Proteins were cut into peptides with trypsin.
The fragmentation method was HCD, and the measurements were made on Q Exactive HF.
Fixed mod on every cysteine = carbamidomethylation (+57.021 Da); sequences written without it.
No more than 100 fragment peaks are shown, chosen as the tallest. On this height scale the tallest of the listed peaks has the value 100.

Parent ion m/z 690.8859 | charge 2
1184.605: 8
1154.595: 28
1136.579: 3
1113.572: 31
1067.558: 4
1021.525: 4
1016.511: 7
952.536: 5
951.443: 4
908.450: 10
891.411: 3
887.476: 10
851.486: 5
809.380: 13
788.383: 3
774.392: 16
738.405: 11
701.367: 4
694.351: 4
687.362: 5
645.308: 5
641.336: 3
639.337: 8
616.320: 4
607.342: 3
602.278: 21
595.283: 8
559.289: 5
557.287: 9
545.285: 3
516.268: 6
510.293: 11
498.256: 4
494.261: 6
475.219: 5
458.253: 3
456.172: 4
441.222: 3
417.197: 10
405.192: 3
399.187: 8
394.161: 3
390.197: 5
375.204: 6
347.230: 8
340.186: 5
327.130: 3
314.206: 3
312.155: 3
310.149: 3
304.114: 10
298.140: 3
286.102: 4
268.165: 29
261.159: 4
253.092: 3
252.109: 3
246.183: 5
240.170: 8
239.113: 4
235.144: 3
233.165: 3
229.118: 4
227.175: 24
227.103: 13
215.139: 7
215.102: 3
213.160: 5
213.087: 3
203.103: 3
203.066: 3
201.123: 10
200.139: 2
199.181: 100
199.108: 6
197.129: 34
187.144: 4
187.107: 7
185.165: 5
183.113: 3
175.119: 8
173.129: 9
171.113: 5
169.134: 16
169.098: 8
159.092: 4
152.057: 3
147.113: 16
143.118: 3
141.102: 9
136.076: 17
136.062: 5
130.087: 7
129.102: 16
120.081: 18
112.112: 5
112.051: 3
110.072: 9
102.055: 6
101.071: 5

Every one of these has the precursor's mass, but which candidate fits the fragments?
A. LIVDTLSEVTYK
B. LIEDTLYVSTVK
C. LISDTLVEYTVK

Selected: C, LISDTLVEYTVK.

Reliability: 99%
Marked peaks: {"147.113": "y1", "246.183": "y2", "347.230": "y3", "510.293": "y4", "639.337": "y5", "738.405": "y6", "851.486": "y7", "952.536": "y8", "1067.558": "y9", "1154.595": "y10", "227.175": "b2", "314.206": "b3", "129.102": "y1-H2O", "130.087": "y1-NH3", "1136.579": "y10-H2O", "199.181": "a2", "286.102": "int. SDT-H2O", "304.114": "int. SDT", "394.161": "int. EYT", "417.197": "int. ISDT", "102.055": "immonium E", "136.076": "immonium Y"}
Likely interfering peptide: THAEGVVDVIVYSVPDNEK [z=3] - b2 239.113, b3 310.149, y3 390.197, b6 595.283, y5 602.278, b7 694.351, y7 788.383, b8 809.380, b9 908.450, y8 951.443